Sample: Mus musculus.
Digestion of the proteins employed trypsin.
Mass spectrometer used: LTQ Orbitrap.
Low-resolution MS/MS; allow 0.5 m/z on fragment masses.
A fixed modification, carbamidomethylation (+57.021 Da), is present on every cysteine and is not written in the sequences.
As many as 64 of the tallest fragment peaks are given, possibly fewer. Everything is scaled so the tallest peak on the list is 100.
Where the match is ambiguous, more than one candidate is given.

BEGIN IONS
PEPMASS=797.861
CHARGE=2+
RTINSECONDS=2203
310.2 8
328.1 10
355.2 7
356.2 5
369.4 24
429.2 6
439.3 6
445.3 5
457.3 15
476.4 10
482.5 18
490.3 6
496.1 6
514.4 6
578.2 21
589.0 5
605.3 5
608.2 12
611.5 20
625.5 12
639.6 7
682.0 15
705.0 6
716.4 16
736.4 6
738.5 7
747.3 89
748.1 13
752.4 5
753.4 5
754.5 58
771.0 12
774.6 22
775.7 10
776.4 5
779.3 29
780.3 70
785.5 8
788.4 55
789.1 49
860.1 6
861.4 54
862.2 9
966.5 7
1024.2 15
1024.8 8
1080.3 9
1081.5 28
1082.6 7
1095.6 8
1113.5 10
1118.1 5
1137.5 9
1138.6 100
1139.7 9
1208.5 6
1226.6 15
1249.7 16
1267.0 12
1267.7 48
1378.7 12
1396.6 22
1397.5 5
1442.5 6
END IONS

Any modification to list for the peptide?
Yes, this peptide has a heavy SILAC label on K14.

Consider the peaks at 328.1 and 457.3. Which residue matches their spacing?
Peak-to-peak difference 129.2; matches glutamate (E), residue mass 129.0.

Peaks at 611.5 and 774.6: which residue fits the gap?
The gap comes to 163.1. The residue that fits is tyrosine (Y), residue mass 163.1.

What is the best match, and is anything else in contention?
TPEEGGYSYEISEK(+6)
Match confidence: secure

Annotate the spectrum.
1138.6 y10 | 747.3 y13^2+ | 788.4 prec-H2O^2+ | 861.4 y7 | 1267.7 y11 | 1081.5 y9 | 369.4 y3 | 774.6 y6 | 1396.6 y12 | 611.5 y5 | 482.5 y4 | 716.4 b7-H2O | 1249.7 y11-H2O | 1226.6 b11 | 457.3 b4 | 1378.7 y12-H2O | 625.5 y11-H2O^2+ | 775.7 y6 13C | 328.1 b3 | 1113.5 b10 | 1139.7 y10 13C | 862.2 y7 13C | 310.2 b3-H2O | 1095.6 b10-H2O | 738.5 y13-H2O^2+ | 966.5 b9-H2O | 1082.6 y9 13C | 1442.5 b13 | 439.3 b4-H2O | 1208.5 b11-H2O | 429.2 a4 | 514.4 b5 | 1397.5 y12 13C